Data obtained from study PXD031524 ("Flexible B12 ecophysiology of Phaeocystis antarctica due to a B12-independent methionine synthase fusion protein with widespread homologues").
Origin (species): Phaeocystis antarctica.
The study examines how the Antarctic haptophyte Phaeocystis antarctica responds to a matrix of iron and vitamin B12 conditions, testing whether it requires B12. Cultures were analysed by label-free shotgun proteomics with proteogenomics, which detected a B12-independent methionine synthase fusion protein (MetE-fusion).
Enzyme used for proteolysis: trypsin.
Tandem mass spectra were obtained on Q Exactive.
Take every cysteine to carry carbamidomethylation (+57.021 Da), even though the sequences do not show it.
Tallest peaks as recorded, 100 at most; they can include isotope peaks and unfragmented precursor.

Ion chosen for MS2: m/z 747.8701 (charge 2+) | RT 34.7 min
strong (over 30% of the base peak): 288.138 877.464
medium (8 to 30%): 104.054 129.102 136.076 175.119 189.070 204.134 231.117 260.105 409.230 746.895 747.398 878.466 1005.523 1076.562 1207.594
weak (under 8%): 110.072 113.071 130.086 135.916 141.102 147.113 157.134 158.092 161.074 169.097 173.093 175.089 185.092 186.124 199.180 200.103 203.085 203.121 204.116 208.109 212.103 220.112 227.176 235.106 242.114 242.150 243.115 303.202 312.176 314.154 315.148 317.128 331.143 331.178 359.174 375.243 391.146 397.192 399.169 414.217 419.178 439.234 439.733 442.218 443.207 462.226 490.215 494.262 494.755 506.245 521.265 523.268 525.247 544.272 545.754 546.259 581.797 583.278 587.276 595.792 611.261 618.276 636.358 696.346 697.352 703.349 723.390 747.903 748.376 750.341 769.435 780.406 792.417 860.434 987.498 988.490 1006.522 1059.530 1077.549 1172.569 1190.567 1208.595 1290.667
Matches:
1. GMVMAQPGSINPHR, probability 0.99
Chemical formula: C62H103N21O18S2
Theoretical neutral mass: 1493.7231 Da
Precursor error: +1.7 ppm
Intensity explained: 65%
Bonds covered: 12 of 13
Source protein: Elongation factor Tu (tufA, G9FI86)
Protein's organism: Phaeocystis antarctica
Precursor neutral mass: 1493.726 Da
Assignments: 104.054 imm. M, 110.072 imm. H, 158.092 y1-17, 161.074 a2, 175.089 internal-MA-28, 175.119 y1, 189.070 b2, 200.103 internal-AQ, 203.085 internal-MA, 203.121 internal-MV-28, 212.103 internal-NP, 231.117 internal-MV, 242.114 internal-PGS, 288.138 b3, 312.176 y2, 331.143 internal-MAQ, 409.230 y3, 419.178 b4, 439.234 y8^2, 439.733 y8^2+i, 490.215 b5, 494.262 y9-18^2, 494.755 y9-17^2, 506.245 y4-17, 523.268 y4, 595.792 y11-17^2, 618.276 b6, 636.358 y5, 723.390 y6, 780.406 y7, 860.434 y8-17, 877.464 y8, 878.466 y8+i, 988.490 y9-17, 1005.523 y9, 1006.522 y9+i, 1059.530 y10-17, 1076.562 y10, 1190.567 y11-17, 1207.594 y11, 1208.595 y11+i